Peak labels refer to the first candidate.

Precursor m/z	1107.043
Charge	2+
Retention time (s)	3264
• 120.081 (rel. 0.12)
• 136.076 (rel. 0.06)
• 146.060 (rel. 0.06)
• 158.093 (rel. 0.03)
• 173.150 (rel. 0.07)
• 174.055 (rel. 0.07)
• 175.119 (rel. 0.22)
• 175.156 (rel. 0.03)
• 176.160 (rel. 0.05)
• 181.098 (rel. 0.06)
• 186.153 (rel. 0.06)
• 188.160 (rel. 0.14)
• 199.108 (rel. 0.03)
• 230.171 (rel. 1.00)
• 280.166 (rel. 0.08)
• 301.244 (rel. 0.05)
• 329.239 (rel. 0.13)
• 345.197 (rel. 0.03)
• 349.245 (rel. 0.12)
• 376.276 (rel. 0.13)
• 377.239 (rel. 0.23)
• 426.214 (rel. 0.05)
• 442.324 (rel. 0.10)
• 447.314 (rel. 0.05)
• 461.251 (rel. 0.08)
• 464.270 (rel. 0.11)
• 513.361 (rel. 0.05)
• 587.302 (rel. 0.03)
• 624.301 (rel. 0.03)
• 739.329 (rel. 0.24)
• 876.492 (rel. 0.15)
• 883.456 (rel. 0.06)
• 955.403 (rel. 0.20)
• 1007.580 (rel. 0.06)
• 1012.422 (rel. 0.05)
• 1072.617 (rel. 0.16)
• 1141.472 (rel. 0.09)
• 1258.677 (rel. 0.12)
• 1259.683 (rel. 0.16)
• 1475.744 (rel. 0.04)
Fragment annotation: 175.119 is y1 +R | 876.492 is y7 | 1072.617 is y9 +PV | 1258.677 is y11 +GE | 377.239 is b1 +(tmt)-F | 464.270 is b2 +S | 624.301 is b3 +C(cam) | 739.329 is b4 +D | 955.403 is b6 +TD | 1012.422 is b7 +G | 1141.472 is b8 +E | 158.093 is y1-NH3 | 461.251 is y3-NH3 | 349.245 is a1 | 181.098 is int(PT-H2O) | 199.108 is int(PT) | 120.081 is Imm-F | 230.171 is whole tag | 1259.683 is y11+i
Peptide call: (tmt)-FSC(cam)DTDGEPVPTVTW(kyn)LR 85%
Modifications: a TMT 6/10/11-plex tag on the N-terminus, carbamidomethylation on C3 and oxidation to kynurenine on W15
Molecular formula: C94[13C]4H150N23[15N]O32S
Theoretical neutral mass: 2212.0673 Da
Intensity explained: 69%
Cleavages seen: 9 of 16
Protein: Titin (Ttn, A2ASS6)
Species: Mus musculus
Observed mass: 2212.071 Da

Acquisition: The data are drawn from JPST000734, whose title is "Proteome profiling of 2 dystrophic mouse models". The sample comes from Mus musculus. Enzymatic digestion was performed using trypsin. Instrument: Q Exactive, HCD.